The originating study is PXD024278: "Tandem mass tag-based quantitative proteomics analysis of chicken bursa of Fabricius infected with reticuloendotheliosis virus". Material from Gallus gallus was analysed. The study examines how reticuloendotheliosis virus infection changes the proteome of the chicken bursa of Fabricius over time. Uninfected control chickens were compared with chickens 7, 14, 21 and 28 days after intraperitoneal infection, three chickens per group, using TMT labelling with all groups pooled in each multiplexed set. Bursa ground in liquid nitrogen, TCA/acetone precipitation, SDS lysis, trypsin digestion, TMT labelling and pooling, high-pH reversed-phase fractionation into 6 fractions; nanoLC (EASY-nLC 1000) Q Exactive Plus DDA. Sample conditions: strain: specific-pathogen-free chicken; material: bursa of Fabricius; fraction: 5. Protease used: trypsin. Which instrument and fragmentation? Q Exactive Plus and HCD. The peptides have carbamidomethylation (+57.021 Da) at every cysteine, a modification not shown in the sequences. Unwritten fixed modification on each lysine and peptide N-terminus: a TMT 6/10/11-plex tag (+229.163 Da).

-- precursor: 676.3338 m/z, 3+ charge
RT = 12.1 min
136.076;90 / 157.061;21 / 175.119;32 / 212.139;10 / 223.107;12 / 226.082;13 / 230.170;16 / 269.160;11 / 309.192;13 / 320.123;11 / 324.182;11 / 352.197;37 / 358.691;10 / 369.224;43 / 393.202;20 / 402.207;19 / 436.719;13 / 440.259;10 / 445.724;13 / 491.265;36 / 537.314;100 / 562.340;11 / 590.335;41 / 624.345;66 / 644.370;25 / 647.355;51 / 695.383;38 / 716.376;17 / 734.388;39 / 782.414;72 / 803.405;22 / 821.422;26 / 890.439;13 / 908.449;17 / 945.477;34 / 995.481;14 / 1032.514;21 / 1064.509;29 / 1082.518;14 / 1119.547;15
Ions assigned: imm(Y) 136.08, y1 175.12, tag ion 230.17, y5^2 269.16, y3-NH3 352.20, y3 369.22, y4 440.26, b3 491.27, y5 537.31, a4 562.34, b4 590.34, y6 624.35, b5 647.36, y7 695.38, b6-H2O 716.38, b6 734.39, y8 782.41, b7-H2O 803.41, b7 821.42, b8-H2O 890.44, b8 908.45, y9 945.48, b9 995.48, y10 1032.51, b10-H2O 1064.51, b10 1082.52, y11 1119.55
Best match: SSSVGSSSSSYSASPAPPR
Estimated probability: 99%
Molecular formula: C81[13C]4H136N23[15N]O33 | Precursor error: -0.5 ppm | Explained intensity: 83% | Source protein: Desmoplakin spectrin-like domain-containing protein (LOC107050955, A0A8V0Y0I0) | Measured neutral mass: 2025.980 Da | Order not fixed by the main ion series: S1-S3